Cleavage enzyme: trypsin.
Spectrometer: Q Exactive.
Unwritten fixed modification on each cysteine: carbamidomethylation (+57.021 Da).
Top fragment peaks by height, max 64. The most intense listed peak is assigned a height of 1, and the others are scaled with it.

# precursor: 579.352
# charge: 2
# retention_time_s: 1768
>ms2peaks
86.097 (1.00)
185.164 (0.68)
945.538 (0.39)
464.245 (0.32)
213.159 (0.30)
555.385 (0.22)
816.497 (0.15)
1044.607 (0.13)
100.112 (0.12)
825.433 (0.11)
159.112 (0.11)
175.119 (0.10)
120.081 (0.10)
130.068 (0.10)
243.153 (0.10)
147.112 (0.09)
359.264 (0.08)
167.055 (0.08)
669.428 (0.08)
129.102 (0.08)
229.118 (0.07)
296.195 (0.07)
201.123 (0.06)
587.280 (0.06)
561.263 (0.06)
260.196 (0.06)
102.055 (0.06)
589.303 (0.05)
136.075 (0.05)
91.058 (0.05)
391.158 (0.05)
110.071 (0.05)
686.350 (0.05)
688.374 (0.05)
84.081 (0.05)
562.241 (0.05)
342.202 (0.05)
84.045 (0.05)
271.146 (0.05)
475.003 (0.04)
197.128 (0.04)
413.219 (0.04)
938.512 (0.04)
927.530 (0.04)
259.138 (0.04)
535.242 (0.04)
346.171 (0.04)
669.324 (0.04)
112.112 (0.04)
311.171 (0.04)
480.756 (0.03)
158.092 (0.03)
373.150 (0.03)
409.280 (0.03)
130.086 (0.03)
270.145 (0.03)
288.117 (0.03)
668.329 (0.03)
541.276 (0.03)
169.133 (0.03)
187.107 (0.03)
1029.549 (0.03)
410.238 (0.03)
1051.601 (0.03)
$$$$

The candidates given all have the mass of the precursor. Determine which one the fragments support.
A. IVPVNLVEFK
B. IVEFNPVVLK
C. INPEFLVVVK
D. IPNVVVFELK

B, namely IVEFNPVVLK. How many b and y ions does each candidate match? 5 for A, 10 for B, 2 for C and 3 for D.

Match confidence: very strong
Ions assigned: 147.112 y1+, 260.196 y2+, 359.264 y3+, 555.385 y5+, 669.428 y6+, 816.497 y7+, 945.538 y8+, 1044.607 y9+, 213.159 b2+, 342.202 b3+, 129.102 y1-H2O+, 130.086 y1-NH3+, 927.530 y8-H2O+, 185.164 a2+, 169.133 internal PV-CO, 197.128 internal PV, 201.123 internal VE-CO, 229.118 internal VE, 296.195 internal PVV, 311.171 internal NPV, 373.150 internal EFN-H2O, 391.158 internal EFN, 409.280 internal PVVL, 410.238 internal NPVV, 84.045 Imm-E-H2O, 84.081 Imm-K-NH3, 86.097 Imm-L/I, 102.055 Imm-E, 120.081 Imm-F